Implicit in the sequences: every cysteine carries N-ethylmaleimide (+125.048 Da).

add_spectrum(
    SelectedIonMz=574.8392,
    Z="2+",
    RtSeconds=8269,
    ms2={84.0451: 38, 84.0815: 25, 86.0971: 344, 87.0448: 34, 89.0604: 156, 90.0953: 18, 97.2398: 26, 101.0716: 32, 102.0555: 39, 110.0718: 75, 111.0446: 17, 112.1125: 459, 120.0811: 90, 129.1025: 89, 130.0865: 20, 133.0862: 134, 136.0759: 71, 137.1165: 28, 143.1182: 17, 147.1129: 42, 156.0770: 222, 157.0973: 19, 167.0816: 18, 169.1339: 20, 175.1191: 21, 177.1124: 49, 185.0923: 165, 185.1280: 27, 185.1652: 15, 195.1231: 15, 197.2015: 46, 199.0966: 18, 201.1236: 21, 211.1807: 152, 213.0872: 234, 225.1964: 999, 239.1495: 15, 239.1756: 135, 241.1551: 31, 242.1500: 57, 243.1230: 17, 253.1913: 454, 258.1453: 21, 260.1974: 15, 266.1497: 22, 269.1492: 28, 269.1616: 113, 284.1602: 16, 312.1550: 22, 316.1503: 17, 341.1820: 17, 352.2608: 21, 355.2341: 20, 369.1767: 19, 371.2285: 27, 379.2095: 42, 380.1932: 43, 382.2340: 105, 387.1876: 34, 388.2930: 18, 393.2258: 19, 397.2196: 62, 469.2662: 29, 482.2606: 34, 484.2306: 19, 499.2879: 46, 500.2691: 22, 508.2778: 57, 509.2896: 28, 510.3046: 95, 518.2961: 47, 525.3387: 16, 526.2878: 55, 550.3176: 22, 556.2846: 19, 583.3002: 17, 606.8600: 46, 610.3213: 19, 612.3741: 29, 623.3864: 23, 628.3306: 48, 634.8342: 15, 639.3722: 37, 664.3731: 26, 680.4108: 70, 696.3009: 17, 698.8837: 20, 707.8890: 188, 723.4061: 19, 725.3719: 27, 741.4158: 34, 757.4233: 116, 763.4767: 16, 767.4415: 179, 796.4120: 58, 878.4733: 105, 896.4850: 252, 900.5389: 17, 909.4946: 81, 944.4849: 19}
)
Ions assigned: 156.0770 [y1], 269.1616 [y2], 397.2196 [y3], 510.3046 [y4], 623.3864 [y5], 680.4108 [y6], 767.4415 [y7], 896.4850 [y8], 253.1913 [b2], 382.2340 [b3], 469.2662 [b4], 526.2878 [b5], 639.3722 [b6], 379.2095 [y3-H2O], 380.1932 [y3-NH3], 878.4733 [y8-H2O], 508.2778 [b5-H2O], 112.1125 [a1], 225.1964 [a2], 242.1500 [internal-IQ], 258.1453 [internal-SGI], 355.2341 [internal-IIQ], 371.2285 [internal-SGII], 387.1876 [internal-LESG], 84.0451 [imm. E-H2O], 86.0971 [imm. L/I], 101.0716 [imm. Q], 102.0555 [imm. E], 110.0718 [imm. H]
Peptide: [+26.0157]-LLESGIIQIH (80%); else something else (20%)

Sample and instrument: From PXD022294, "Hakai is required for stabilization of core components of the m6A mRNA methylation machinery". Derived from Drosophila melanogaster. The sample: strain: S2R+; material: cells; silac mix: Hakai knockdown (heavy) vs lacZ control knockdown (light), forward. Protein digestion was performed with trypsin. Acquisition: HCD on Q Exactive Plus.